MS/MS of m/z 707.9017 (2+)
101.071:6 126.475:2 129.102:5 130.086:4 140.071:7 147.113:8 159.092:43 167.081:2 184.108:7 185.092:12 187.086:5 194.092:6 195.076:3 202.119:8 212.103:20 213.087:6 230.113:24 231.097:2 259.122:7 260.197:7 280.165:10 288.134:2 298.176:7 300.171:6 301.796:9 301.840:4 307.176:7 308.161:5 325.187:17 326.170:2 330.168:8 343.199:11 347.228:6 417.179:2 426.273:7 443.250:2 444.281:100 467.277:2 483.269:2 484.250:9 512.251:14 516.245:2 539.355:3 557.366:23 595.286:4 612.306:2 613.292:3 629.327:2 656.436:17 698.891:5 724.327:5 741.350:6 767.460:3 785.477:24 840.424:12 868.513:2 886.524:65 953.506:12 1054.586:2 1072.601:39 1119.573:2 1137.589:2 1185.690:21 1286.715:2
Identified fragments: 147.113 = y1+ +K, 260.197 = y2+ +L, 347.228 = y3+ +S, 444.281 = y4+ +P, 557.366 = y5+ +L, 656.436 = y6+ +V, 785.477 = y7+ +E, 886.524 = y8+ +T, 1072.601 = y9+ +W, 1185.690 = y10+ +L, 230.113 = b2+ +QT, 343.199 = b3+ +L, 129.102 = y1-H2O+, 130.086 = y1-NH3+, 426.273 = y4-H2O+, 539.355 = y5-H2O+, 767.460 = y7-H2O+, 868.513 = y8-H2O+, 1054.586 = y9-H2O+, 212.103 = b2-H2O+, 213.087 = b2-NH3+, 325.187 = b3-H2O+, 326.170 = b3-NH3+, 512.251 = b4-NH3+, 612.306 = b5-H2O+, 613.292 = b5-NH3+, 741.350 = b6-H2O+, 840.424 = b7-H2O+, 953.506 = b8-H2O+, 1137.589 = b10-H2O+, 101.071 = a1+, 202.119 = a2+, 698.891 = prec-H2O++, 167.081 = internal-PS-H2O, 185.092 = internal-PS, 231.097 = internal-TE, 280.165 = internal-LPS-H2O, 288.134 = internal-WT, 298.176 = internal-LPS, 300.171 = internal-LW, 330.168 = internal-TEV, 417.179 = internal-WTE, 443.250 = internal-TEVL, 516.245 = internal-WTEV, 159.092 = Imm-W
Possible sequences:
1) QTLWTEVLPSLK (0.99)
Modifications: none
Elemental formula: C66H107N15O19
Calculated mass: 1413.7868 Da
Explained intensity: 86%
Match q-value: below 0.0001
Source protein: Uncharacterized protein (SMACR_00206, A0A8S9A4A3)
Protein positions: 211-222
Protein's organism: Sordaria macrospora
Residues the ladder does not order: Q1-T2

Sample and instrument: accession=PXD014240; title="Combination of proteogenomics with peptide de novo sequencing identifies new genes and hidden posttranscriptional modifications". The sample was prepared from Sordaria macrospora. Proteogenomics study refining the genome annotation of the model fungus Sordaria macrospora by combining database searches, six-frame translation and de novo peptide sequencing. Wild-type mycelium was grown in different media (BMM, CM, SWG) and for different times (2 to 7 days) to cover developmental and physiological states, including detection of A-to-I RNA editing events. Sample details: strain: R19027 (wild type); genotype: wild type; genome: PRJNA391581; material: mycelium; time: 7 days; medium: BMM liquid medium; method: trypsin digestion, pH 8. Cleavage enzyme: trypsin.